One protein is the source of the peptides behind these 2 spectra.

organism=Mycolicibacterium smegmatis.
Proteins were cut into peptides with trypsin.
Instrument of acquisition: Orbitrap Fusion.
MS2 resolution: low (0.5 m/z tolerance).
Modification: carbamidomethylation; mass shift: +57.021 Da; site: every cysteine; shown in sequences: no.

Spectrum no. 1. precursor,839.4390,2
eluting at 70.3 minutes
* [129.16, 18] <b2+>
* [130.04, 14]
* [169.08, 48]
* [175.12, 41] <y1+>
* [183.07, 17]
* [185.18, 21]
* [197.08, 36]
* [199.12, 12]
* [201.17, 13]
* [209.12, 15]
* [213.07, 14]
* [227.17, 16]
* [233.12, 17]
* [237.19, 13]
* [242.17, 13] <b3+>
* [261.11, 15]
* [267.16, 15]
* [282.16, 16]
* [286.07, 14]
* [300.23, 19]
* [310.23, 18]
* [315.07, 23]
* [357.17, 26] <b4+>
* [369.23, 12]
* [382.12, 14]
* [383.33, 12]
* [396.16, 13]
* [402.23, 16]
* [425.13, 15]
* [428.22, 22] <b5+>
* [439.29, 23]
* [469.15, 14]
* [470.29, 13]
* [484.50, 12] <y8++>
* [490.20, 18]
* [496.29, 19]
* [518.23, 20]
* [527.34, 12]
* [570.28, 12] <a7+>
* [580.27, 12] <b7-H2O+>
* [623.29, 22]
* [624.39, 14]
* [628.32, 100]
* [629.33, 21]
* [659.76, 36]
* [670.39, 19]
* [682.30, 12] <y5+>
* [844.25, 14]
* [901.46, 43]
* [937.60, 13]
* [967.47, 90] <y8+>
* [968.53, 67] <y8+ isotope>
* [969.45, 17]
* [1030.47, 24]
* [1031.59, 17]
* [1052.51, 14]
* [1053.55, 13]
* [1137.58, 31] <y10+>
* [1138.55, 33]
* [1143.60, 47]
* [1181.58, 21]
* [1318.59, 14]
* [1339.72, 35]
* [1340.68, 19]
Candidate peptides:
1. AGLDALGLPSTPSHWR: 95%

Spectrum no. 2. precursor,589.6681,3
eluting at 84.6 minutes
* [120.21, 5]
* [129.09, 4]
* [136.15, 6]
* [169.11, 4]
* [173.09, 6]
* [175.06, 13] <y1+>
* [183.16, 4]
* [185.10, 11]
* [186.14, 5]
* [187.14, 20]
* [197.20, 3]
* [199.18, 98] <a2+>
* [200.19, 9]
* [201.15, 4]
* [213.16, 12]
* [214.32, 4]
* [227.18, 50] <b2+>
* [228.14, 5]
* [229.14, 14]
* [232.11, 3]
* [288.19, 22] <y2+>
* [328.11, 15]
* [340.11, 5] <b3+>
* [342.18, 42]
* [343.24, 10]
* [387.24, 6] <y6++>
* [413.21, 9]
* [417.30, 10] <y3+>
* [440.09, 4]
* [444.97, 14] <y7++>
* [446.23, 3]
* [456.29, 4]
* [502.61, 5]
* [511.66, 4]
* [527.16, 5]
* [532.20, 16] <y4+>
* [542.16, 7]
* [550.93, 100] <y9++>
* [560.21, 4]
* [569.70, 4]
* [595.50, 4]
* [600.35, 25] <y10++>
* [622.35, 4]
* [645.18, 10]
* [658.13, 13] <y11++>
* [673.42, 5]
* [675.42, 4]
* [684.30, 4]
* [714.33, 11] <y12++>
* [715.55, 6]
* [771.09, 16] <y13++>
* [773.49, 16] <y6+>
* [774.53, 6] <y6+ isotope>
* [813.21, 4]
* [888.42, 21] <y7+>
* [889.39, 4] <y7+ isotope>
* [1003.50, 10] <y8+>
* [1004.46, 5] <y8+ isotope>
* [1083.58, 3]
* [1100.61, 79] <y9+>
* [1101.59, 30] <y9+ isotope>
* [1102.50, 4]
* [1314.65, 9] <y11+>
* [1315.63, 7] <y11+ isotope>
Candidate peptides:
1. LIILDVPDDKIDELR: 99%

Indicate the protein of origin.
assimilatory sulfite reductase (ferredoxin) (MSMEI_4414, I7FQ98).

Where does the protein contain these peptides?
LIILDVPDDKIDELR (396-410), AGLDALGLPSTPSHWR (411-426).

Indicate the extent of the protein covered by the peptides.
5% coverage, from 31 of 569 residues.